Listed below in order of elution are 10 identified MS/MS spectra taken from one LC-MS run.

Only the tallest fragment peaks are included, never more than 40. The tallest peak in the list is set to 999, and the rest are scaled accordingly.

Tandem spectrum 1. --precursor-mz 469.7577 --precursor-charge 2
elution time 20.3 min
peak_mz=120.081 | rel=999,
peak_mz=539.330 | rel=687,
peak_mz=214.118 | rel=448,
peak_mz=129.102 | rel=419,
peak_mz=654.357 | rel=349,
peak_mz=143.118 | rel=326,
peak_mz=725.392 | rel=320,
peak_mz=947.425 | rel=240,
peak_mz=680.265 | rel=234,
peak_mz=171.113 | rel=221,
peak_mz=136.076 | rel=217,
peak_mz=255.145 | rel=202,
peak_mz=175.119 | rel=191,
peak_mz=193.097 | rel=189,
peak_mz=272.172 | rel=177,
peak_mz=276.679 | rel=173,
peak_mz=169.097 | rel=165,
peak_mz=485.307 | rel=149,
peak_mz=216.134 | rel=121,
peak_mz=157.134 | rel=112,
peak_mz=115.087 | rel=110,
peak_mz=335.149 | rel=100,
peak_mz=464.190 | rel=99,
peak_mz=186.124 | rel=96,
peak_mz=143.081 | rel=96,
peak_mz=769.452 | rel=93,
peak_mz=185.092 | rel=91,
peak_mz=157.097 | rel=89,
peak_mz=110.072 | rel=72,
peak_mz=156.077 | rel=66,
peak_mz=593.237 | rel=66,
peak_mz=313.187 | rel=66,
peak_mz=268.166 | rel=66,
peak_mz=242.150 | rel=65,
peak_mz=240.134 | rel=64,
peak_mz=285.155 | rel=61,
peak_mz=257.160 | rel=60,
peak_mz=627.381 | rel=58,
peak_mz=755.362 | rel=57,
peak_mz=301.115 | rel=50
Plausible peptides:
* GGVADAPVPR (very high, 99%)
PTMs: none; Bonds covered: 5 of 9; From protein: EF-hand domain-containing protein (CHLRE_05g242200v5, A0A2K3DSF6)
Interpreted peaks: 175.12 [y1], 186.12 [a3], 214.12 [b3], 255.15 [y2-NH3], 257.16 [a4], 268.17 [internal-APV], 272.17 [y2], 285.16 [b4], 539.33 [y5], 654.36 [y6], 725.39 [y7]

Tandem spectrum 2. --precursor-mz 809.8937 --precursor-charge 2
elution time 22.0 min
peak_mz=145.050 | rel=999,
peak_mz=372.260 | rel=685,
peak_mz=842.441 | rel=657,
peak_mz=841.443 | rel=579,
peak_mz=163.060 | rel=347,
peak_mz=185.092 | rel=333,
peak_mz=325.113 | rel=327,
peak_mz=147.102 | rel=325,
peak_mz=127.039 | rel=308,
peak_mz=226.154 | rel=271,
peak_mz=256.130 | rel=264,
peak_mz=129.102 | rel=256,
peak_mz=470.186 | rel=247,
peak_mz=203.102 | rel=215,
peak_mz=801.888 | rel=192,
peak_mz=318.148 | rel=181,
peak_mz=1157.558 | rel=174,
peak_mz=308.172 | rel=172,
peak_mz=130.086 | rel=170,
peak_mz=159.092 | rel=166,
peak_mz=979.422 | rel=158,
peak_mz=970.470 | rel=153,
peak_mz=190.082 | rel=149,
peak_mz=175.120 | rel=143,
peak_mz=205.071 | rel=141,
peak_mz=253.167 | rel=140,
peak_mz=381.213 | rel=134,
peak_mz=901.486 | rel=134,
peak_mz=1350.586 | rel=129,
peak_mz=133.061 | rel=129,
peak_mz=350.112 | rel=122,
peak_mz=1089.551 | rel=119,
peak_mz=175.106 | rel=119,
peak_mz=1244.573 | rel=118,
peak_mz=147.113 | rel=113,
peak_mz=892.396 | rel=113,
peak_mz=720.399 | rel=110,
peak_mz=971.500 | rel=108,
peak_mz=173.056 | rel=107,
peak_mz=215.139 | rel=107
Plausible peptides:
* TTATSWEPGAEDPKK with an M+1 precursor (high, 90%)
PTMs: none; Bonds covered: 4 of 14; From protein: Central pair complex 1 (CPC1, Q6J4H1)
Interpreted peaks: 129.10 [y1-H2O], 130.09 [y1-NH3], 147.11 [y1], 159.09 [imm W], 175.11 [a2], 185.09 [b2-H2O], 203.10 [b2], 256.13 [b3-H2O], 372.26 [y3], 470.19 [internal-PGAED], 841.44 [y8], 842.44 [y8 iso1]

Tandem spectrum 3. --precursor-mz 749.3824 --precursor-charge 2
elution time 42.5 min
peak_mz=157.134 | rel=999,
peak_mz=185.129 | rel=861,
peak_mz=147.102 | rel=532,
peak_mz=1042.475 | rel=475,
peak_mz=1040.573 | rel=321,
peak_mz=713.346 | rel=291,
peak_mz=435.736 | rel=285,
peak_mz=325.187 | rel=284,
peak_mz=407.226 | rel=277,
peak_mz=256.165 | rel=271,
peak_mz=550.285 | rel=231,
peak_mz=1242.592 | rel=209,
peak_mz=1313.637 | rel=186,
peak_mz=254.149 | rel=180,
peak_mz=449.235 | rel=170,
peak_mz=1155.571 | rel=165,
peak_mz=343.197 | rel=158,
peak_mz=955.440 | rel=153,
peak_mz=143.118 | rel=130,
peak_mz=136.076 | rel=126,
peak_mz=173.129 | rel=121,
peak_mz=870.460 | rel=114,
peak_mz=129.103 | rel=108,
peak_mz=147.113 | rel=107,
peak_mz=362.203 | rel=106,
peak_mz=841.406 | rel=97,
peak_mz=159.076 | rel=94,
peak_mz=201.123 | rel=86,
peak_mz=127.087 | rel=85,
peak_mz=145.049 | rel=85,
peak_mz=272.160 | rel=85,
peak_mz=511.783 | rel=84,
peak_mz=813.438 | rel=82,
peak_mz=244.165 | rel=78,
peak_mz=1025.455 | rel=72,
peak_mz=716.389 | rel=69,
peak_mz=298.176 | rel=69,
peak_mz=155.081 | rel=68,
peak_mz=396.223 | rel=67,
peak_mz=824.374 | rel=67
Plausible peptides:
* AIASLSNQYTSGGTK (very high, 99%)
PTMs: none; Bonds covered: 11 of 14
Interpreted peaks: 129.10 [y1-H2O], 136.08 [imm Y], 147.11 [y1], 157.13 [a2], 159.08 [internal-AS], 173.13 [internal-SL-CO], 185.13 [b2], 201.12 [internal-SL], 254.15 [internal-IAS-H2O], 256.17 [b3], 272.16 [internal-IAS], 325.19 [b4-H2O], 343.20 [b4], 362.20 [y4], 449.24 [y5], 550.29 [y6], 713.35 [y7], 824.37 [y8-NH3], 841.41 [y8], 955.44 [y9], 1025.46 [y10-NH3], 1042.48 [y10], 1155.57 [y11], 1242.59 [y12], 1313.64 [y13]

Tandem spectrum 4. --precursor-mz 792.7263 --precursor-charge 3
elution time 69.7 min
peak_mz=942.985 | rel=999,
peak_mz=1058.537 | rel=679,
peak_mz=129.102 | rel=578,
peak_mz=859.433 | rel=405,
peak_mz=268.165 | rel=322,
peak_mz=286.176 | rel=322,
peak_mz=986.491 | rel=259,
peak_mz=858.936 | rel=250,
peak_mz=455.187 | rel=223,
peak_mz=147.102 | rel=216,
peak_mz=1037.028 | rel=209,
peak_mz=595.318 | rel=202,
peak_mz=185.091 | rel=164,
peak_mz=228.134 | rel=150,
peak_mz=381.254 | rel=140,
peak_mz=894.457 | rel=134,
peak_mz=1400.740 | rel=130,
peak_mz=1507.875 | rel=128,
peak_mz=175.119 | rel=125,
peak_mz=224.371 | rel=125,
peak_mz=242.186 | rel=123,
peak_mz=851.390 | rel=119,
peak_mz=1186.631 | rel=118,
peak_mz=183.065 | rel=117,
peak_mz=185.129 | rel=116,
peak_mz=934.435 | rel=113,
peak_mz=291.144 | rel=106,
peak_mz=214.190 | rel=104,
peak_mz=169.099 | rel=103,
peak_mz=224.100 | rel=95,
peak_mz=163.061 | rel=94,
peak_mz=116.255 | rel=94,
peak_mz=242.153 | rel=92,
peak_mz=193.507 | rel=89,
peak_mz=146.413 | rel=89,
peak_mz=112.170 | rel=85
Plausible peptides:
* GSGTTSPAPAAGTGRPDLADTYVGR with an M+1 precursor (high, 90%)
PTMs: none; Bonds covered: 7 of 24; From protein: Uncharacterized protein (CHLRE_04g216000v5, A0A2K3DTQ6)
Interpreted peaks: 175.12 [y1], 595.32 [y5], 858.94 [y17^2+], 859.43 [y17^2+ iso1], 894.46 [y8], 942.99 [y19^2+], 986.49 [y20^2+], 1037.03 [y21^2+]

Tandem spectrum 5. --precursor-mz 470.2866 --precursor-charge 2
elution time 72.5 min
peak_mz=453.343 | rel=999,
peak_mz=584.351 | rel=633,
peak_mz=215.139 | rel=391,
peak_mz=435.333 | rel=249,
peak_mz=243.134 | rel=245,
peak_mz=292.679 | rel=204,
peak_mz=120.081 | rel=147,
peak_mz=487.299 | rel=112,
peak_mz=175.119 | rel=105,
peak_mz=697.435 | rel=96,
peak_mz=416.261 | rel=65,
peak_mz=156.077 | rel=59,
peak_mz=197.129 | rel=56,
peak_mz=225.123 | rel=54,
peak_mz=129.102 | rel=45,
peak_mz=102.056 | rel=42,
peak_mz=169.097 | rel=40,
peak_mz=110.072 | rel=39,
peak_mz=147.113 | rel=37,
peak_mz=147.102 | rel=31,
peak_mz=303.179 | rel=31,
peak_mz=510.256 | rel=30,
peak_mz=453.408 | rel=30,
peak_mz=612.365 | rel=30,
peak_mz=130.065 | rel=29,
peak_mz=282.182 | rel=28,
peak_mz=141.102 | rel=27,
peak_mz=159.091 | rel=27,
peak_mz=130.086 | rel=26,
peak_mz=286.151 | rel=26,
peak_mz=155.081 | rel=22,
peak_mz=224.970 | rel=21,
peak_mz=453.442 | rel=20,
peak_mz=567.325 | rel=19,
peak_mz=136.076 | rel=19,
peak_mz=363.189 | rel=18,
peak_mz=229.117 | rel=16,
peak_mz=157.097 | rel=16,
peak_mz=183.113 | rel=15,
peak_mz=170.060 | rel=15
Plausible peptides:
* ELLPALQR (very high, 99%)
PTMs: none; Bonds covered: 6 of 7; From protein: Uncharacterized protein (CHLRE_04g215250v5, A0A2K3DTS5)
Interpreted peaks: 102.06 [a1], 141.10 [internal-PA-CO], 169.10 [internal-PA], 175.12 [y1], 215.14 [a2], 225.12 [b2-H2O], 243.13 [b2], 282.18 [internal-LPA], 286.15 [y2-NH3], 292.68 [y5^2+], 303.18 [y2], 416.26 [y3], 487.30 [y4], 567.33 [y5-NH3], 584.35 [y5], 697.44 [y6]

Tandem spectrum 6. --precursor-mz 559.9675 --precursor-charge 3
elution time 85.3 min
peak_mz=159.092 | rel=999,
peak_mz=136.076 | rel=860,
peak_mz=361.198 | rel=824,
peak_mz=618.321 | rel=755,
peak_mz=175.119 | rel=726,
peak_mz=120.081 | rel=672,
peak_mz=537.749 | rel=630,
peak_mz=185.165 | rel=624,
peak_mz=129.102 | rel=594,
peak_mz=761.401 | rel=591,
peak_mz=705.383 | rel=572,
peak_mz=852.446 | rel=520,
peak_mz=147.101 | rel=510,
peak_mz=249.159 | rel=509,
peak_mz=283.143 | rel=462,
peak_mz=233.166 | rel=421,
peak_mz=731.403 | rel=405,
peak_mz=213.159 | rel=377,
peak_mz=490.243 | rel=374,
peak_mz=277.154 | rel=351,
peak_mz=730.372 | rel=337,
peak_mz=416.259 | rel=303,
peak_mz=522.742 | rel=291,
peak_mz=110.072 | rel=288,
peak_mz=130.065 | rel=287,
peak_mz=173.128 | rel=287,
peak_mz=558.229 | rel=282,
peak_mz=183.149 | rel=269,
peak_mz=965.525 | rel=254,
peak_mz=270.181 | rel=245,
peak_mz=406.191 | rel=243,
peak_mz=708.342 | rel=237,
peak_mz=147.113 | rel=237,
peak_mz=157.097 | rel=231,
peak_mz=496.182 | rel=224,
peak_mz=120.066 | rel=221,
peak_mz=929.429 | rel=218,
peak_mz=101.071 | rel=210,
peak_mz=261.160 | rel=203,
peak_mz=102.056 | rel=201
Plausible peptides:
* AHRPAVEWLSDLQR (high, 85%)
PTMs: none; Bonds covered: 5 of 13; From protein: Flagellar associated protein (CHLRE_03g171900v5, A0A2K3DX53)
Interpreted peaks: 101.07 [imm Q], 102.06 [imm E], 110.07 [imm H], 159.09 [imm W], 175.12 [y1], 416.26 [y3], 618.32 [y5], 731.40 [y6], 761.40 [b7]

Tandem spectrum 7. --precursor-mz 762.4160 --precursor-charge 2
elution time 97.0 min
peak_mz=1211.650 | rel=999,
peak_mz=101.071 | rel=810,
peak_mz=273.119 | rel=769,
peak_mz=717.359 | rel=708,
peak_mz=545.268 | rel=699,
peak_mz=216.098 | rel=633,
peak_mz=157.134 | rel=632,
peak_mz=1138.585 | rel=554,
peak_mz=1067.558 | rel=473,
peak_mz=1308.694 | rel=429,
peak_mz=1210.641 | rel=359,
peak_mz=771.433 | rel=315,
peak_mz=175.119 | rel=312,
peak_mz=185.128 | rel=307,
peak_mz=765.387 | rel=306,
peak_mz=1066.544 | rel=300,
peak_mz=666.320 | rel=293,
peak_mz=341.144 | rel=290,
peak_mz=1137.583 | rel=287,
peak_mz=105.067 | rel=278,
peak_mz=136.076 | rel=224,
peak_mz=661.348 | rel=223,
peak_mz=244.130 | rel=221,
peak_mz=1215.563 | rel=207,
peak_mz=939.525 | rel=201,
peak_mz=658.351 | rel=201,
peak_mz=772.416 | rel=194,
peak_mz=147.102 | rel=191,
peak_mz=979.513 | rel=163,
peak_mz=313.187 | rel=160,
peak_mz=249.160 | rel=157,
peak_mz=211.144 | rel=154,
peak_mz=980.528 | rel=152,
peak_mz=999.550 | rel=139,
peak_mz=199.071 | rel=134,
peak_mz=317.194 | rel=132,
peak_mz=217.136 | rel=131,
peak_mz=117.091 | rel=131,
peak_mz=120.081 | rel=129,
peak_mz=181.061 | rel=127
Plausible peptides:
* AIQPDQVLLPESGR with an M+1 precursor (high, 90%)
PTMs: none; Bonds covered: 6 of 13; From protein: Uncharacterized protein (CHLRE_01g019900v5, A0A2K3E5Z8)
Interpreted peaks: 101.07 [imm Q], 157.13 [a2], 175.12 [y1], 185.13 [b2], 313.19 [b3], 341.14 [internal-QPD], 545.27 [y5], 658.35 [y6], 771.43 [y7], 1210.64 [y11], 1211.65 [y11 iso1]

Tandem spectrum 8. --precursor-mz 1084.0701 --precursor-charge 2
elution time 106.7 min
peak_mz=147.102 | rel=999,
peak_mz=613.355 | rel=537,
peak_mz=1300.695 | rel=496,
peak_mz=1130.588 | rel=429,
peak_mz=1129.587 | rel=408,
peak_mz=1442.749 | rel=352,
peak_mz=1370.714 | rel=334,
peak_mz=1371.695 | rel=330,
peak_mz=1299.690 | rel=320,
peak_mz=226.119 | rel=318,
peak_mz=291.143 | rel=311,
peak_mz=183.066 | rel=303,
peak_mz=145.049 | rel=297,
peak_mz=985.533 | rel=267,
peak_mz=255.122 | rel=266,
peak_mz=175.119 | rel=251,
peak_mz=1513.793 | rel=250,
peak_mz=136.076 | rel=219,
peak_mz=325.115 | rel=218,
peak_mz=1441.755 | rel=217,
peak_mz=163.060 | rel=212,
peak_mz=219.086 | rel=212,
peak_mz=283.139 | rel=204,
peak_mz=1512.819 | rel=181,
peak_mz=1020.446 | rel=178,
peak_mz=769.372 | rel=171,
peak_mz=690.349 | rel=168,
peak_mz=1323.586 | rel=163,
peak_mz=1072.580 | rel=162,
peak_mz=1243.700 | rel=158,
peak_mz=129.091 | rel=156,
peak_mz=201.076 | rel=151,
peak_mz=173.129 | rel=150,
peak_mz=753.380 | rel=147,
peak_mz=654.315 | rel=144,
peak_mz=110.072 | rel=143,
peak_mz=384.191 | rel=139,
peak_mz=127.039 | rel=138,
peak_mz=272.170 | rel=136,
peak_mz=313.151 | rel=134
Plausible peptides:
* GGVGPQSAAAAGLGSPVVTAAASGGR with an M+1 precursor (high, 90%)
PTMs: none; Bonds covered: 9 of 25; From protein: Uncharacterized protein (CHLRE_10g430700v5, A0A2K3D9U8)
Interpreted peaks: 175.12 [y1], 283.14 [internal-GPQ], 313.15 [internal-PQS], 654.32 [b8], 690.35 [y8], 985.53 [y11], 1072.58 [y12], 1129.59 [y13], 1130.59 [y13 iso1], 1299.69 [y15], 1300.70 [y15 iso1], 1370.71 [y16], 1441.76 [y17], 1442.75 [y17 iso1], 1512.82 [y18]

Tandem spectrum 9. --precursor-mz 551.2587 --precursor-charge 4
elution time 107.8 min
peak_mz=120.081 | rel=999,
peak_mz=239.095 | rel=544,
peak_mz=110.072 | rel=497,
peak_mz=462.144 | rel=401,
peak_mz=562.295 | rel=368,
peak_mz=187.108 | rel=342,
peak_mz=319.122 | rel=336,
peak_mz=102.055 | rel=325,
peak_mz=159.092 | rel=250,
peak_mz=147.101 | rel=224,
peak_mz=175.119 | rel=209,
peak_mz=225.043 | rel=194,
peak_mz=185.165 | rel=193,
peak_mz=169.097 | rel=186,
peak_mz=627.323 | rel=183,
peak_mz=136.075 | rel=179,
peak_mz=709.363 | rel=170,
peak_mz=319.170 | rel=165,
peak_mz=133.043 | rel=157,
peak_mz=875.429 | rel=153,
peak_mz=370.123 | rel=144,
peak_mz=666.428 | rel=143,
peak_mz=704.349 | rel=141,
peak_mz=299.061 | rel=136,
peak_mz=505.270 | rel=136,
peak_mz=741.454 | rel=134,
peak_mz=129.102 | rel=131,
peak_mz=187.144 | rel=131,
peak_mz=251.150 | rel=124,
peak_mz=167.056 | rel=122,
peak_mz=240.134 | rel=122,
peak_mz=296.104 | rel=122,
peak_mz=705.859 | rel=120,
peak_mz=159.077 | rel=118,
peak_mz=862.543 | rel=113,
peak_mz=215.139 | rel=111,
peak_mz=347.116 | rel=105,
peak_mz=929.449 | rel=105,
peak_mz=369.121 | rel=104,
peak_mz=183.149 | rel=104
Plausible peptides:
* C(cam)WDVETGEVLHTFTGHQGK with an M+1 precursor (high, 90%)
PTMs: carbamidomethylation on C1; Bonds covered: 5 of 18
Interpreted peaks: 102.06 [imm E], 110.07 [imm H], 120.08 [imm F], 129.10 [y1-H2O], 133.04 [a1], 159.08 [internal-TG], 159.09 [imm W], 187.11 [y2-NH3], 251.15 [internal-LH], 319.12 [a2], 347.12 [b2], 462.14 [b3], 627.32 [y6], 705.86 [y13^2+], 875.43 [y8]

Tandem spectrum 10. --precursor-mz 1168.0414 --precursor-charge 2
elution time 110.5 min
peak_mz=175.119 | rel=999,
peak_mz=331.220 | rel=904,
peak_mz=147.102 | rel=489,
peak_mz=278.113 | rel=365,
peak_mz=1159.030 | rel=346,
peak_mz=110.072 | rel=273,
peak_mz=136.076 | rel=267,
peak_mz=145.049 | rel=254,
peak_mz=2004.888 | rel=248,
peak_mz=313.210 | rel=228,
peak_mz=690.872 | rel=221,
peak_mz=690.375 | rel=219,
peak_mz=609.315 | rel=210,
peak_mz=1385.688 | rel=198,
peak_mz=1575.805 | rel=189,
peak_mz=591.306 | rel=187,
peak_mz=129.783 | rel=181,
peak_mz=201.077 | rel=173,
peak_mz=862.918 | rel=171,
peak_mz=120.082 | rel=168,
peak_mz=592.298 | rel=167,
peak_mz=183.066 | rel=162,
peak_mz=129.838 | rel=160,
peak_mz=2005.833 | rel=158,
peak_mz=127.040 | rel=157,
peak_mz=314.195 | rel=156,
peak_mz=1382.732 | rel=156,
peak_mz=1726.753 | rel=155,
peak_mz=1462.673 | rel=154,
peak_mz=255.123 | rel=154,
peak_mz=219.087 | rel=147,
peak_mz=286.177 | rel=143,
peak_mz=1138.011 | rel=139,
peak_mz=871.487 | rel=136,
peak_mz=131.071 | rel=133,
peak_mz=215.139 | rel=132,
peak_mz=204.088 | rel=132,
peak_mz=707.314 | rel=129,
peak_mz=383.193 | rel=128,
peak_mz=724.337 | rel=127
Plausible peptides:
* YNFGEIMYGGHIVEDYDRR with an M+1 precursor (high, 90%)
PTMs: none; Bonds covered: 5 of 18
Interpreted peaks: 110.07 [imm H], 120.08 [imm F], 136.08 [imm Y], 175.12 [y1], 278.11 [b2], 313.21 [y2-H2O], 314.20 [y2-NH3], 331.22 [y2], 591.31 [y4-H2O], 609.32 [y4], 707.31 [b6-NH3], 724.34 [b6], 1159.03 [p-NH3^2+], 1462.67 [y12-NH3]

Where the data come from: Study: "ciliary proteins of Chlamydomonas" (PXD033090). The sample comes from Chlamydomonas reinhardtii. Sample conditions: strain: 21gr (CC-1690, mt+); genotype: wild type; material: cilia. Peptides were generated by digestion with trypsin. Fragmentation was carried out by HCD, with Q Exactive HF as the instrument.